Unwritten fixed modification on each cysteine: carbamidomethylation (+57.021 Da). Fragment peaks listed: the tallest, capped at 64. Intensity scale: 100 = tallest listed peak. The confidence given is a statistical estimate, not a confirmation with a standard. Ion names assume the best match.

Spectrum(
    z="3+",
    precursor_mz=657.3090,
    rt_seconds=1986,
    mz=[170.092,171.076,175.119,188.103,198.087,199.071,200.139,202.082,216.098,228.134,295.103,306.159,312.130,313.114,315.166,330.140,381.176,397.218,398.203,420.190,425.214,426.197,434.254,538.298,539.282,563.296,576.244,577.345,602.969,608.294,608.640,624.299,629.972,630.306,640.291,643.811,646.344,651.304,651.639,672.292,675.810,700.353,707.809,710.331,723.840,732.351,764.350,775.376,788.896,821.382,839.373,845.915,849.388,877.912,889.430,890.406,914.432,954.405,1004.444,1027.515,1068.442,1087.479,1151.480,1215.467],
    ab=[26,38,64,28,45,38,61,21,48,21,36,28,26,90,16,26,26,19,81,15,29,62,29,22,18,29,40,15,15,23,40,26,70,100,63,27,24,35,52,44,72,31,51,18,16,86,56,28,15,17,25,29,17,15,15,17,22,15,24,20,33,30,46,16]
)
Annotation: y1 (175.119), a2 (188.103), b2-H2O (198.087), b2-NH3 (199.071), AK internal (200.139), SN internal (202.082), b2 (216.098), NI internal (228.134), y2 (306.159), b3-H2O (312.130), b3-NH3 (313.114), SNI internal (315.166), b3 (330.140), y6(2+) (420.190), b4-H2O (425.214), b4-NH3 (426.197), y3 (434.254), b5-H2O (538.298), b5-NH3 (539.282), y4 (563.296), y10-CH4SO(2+) (640.291), parent-H2O(3+) (651.304), parent-NH3(3+) (651.639), y10(2+) (672.292), y11-CH4SO(2+) (675.810), y11(2+) (707.809), y5 (710.331), y12-CH4SO(2+) (732.351), y12(2+) (764.350), y6-CH4SO (775.376), y6 (839.373), y14-CH4SO(2+) (845.915), y14(2+) (877.912), y7-CH4SO (890.406), y7 (954.405), y8-CH4SO (1004.444), y8 (1068.442), y9-CH4SO (1151.480), y9 (1215.467)
Best hit: QSNILAKM(+15.99)NDEM(+15.99)EKMR
Est. probability: 99%
Not ruled out: nothing close
Calculated mass: 1968.9067 Da; Order not fixed by the main ion series: Q1-S2

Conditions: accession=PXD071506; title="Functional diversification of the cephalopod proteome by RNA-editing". The study covers Homo sapiens and Doryteuthis pealeii. For digestion, trypsin was used. For these measurements the instrument was Orbitrap Exploris 480 and fragmentation was done by HCD.